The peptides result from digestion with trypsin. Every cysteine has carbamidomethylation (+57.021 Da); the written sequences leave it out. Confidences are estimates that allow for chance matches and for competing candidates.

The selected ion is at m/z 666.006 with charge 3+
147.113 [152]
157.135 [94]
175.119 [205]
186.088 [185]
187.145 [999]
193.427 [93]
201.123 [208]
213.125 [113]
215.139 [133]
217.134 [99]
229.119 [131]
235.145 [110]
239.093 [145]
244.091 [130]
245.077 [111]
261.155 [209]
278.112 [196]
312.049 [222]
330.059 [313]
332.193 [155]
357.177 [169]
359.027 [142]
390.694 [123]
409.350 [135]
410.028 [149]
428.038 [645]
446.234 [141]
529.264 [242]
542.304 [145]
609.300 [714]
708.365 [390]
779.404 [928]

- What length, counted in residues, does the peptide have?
  The peptide has 18 residues.

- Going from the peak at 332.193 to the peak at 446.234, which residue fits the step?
  The match is asparagine (N): gap 114.041, residue mass 114.043.

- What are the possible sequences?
  TLANELADEFLAVYNANK (0.99)

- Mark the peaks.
  187.145 [a2] | 779.404 [y7] | 609.300 [y5] | 708.365 [y6] | 529.264 [b5] | 261.155 [y2] | 278.112 [int(YN)] | 186.088 [int(AN)] | 357.177 [int(NEL)] | 332.193 [y3] | 147.113 [y1] | 446.234 [y4] | 215.139 [b2] | 244.091 [int(NE)] | 245.077 [int(DE)]

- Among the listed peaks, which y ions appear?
  y1, y2, y3, y4, y5, y6 and y7.